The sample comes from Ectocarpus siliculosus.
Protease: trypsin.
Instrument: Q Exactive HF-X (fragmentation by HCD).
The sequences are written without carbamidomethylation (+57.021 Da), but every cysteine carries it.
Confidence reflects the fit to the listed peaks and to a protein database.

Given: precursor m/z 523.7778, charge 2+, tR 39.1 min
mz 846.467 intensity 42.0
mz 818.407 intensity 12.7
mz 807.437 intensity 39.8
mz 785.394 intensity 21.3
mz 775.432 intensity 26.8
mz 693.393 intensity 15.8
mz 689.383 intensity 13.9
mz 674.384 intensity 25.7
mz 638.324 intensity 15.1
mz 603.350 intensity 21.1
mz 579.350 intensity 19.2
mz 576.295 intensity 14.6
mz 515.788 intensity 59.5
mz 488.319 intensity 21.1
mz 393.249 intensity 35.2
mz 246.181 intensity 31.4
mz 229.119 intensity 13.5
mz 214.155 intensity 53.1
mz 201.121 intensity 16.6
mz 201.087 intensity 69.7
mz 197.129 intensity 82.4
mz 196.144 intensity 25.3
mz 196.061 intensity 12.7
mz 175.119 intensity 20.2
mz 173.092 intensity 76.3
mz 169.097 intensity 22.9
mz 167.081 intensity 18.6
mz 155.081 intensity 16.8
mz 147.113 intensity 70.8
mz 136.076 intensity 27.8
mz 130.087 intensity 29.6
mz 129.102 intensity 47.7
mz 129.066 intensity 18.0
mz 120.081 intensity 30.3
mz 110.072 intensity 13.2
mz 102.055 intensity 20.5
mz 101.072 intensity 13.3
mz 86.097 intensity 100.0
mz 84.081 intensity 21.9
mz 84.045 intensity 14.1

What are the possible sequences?
AEATADSLIR (prob. 99%)

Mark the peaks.
86.10: imm. L/I | 173.09: a2 | 201.09: b2 | 846.47: y8 | 775.43: y7 | 674.38: y6 | 488.32: y4 | 603.35: y5 | 102.06: imm. E | 175.12: y1 | 84.05: imm. E-18